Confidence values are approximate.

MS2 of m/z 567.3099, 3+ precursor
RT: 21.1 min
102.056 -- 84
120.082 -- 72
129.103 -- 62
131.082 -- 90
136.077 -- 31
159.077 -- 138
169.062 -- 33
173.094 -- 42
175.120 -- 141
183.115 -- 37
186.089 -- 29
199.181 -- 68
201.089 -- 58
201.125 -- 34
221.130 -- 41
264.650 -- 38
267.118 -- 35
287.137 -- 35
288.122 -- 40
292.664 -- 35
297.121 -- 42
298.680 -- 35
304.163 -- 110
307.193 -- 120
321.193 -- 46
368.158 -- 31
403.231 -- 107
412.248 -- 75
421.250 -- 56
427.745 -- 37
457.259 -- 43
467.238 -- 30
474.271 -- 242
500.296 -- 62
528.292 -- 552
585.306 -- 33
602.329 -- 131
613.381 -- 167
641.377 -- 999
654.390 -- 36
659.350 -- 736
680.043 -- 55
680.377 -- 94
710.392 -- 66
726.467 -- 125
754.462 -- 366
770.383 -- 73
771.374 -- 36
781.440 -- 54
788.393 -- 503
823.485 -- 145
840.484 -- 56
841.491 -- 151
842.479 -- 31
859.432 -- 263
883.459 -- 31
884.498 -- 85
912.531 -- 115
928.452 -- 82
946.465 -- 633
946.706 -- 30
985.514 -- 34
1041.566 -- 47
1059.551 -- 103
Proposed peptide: SRVNALISAEGQAVER
Confidence: 99%
Modifications: none
Elemental formula: C70H122N24O25
Monoisotopic mass: 1698.9013 Da
Error: +3.9 ppm
Matched intensity: 85%
Neutral mass: 1698.908 Da
Assigned peaks: 641.38 (b6), 659.35 (y6), 946.47 (y9), 528.29 (b5), 788.39 (y7), 754.46 (b7), 859.43 (y8), 474.27 (y4), 613.38 (a6), 841.49 (b8), 823.49 (b8-H2O), 175.12 (y1), 159.08 (int. SA), 602.33 (y5), 726.47 (a7), 912.53 (b9), 304.16 (y2), 403.23 (y3), 1059.55 (y10), 131.08 (int. SA-CO), 102.06 (Imm-E), 928.45 (y9-H2O), 412.25 (b8-H2O++), 770.38 (y7-H2O), 500.30 (a5), 201.09 (int. AE), 421.25 (b8++), 1041.57 (b10), 321.19 (b6++), 457.26 (b4), 173.09 (int. AE-CO), 288.12 (int. SAE), 264.65 (b5++), 183.12 (int. IS-H2O), 771.37 (y7-NH3), 287.14 (y2-NH3), 292.66 (y5-H2O++), 201.13 (int. IS), 585.31 (y5-NH3), 186.09 (int. NA)

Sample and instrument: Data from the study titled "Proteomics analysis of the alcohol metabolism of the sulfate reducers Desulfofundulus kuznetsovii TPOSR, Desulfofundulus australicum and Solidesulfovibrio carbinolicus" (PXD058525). Experimental condition: material: cells; genotype: wild type; treatment: electron donor: ethanol; dose: 20 mM; medium: sulfate basal medium with cobalt and vitamin B12; time: mid-exponential phase. Enzymatic digestion was performed using trypsin. How were the spectra acquired? On Orbitrap Exploris 480, using HCD.